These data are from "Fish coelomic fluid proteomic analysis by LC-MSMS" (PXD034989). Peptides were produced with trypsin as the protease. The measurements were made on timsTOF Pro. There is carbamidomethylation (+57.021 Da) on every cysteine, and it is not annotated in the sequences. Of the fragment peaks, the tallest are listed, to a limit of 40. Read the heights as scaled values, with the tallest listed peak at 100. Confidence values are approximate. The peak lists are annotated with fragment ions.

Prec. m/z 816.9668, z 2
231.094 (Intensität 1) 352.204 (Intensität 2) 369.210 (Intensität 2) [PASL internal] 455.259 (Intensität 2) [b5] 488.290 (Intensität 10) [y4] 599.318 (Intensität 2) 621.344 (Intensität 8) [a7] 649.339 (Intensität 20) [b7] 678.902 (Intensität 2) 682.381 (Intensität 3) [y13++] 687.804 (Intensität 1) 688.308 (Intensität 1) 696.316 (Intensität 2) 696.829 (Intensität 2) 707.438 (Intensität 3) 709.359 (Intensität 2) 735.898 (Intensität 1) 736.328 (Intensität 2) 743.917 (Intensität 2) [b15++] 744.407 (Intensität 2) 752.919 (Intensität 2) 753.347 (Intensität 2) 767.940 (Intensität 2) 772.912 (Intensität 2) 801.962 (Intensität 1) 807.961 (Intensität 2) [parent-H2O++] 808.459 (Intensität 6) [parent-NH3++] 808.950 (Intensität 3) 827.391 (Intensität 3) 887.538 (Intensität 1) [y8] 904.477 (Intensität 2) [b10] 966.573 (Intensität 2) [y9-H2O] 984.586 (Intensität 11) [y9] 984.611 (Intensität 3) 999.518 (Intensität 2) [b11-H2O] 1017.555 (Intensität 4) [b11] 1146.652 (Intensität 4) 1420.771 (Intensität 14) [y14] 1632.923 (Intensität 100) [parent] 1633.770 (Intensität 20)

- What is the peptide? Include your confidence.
  VLGNAGHPASLKPIMK
Match probability: 0.99
Also possible: none found

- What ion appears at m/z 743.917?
  The ion b15++ gives the peak at m/z 743.917; it corresponds to the first 15 residues (VLGNAGHPASLKPIM), charge 2+.

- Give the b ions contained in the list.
  b5, b7, b10, b11 and b15.

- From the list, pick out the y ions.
  y4, y8, y9, y13 and y14.